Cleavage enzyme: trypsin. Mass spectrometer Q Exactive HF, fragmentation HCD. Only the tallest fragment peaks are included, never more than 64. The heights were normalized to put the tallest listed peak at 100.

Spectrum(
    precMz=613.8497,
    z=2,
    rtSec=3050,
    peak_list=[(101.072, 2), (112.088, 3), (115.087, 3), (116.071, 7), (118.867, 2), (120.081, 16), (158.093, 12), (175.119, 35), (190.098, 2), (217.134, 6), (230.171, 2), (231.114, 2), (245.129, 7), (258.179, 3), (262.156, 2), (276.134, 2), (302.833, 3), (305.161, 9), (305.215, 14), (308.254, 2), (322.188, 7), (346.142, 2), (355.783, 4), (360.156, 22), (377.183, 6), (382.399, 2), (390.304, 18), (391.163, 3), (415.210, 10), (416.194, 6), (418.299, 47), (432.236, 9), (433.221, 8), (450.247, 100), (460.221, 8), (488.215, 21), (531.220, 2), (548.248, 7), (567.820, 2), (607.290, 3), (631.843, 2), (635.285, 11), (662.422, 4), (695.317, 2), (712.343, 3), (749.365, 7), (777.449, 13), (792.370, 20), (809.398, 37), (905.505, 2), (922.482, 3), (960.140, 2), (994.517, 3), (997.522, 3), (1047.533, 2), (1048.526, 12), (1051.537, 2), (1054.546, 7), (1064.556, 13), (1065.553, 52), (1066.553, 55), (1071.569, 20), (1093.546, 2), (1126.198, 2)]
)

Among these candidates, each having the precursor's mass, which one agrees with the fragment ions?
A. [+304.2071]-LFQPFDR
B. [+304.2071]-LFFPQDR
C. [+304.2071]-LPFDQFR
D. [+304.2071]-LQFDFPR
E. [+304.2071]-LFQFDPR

C = [+304.2071]-LPFDQFR. Matched b and y ions by option: 3 for A, 3 for B, 9 for C, 3 for D and 3 for E.

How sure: 99%
Ions assigned:
y3 450.247
b1 418.299
y6 809.398
y1 175.119
PFD internal 360.156
PFDQ internal 488.215
y6-NH3 792.370
a1 390.304
imm. F 120.081
whole tag 305.215
b4 777.449
y1-NH3 158.093
PFDQF internal 635.285
y3-H2O 432.236
y2-NH3 305.161
y3-NH3 433.221
y2 322.188
y4-NH3 548.248
PF internal 245.129
PF-CO internal 217.134
b3 662.422
FDQ internal 391.163
imm. R-NH3 112.088
y5 712.343
imm. Q 101.072
b5 905.505
y5-NH3 695.317
QF internal 276.134